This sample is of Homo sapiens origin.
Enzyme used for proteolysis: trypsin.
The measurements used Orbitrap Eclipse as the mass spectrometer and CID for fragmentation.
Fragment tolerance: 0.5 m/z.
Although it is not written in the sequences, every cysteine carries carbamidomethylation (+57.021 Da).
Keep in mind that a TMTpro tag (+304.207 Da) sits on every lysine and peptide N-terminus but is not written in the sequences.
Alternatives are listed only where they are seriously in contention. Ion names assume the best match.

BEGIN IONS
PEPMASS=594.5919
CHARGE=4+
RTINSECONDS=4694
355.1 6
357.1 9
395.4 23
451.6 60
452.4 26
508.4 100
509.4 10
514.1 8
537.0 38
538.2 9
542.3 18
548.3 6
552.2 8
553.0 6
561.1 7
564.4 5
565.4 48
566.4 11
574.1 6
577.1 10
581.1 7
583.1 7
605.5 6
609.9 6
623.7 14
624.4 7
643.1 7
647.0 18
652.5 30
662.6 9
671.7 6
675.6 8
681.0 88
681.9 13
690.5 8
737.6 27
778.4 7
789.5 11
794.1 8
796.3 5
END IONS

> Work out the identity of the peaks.
508.4 is y2; 681.0 is y12^2; 565.4 is y3; 537.0 is b8^2; 652.5 is y11^2; 737.6 is y5; 647.0 is b10^2; 542.3 is y9^2; 566.4 is y3 iso1; 789.5 is b5; 509.4 is y2 iso1; 690.5 is b4; 675.6 is b11^2; 794.1 is y14^2; 514.1 is y8^2

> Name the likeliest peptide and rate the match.
1) SLANVILGGYGTTSTAGGK, confident, 99%

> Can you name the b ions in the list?
b4, b5, b8, b10 and b11.

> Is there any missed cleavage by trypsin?
Zero missed sites.

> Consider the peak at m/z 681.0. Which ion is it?
For m/z 681.0, the assignment is y12^2: the last 12 residues (GGYGTTSTAGGK), charge 2+.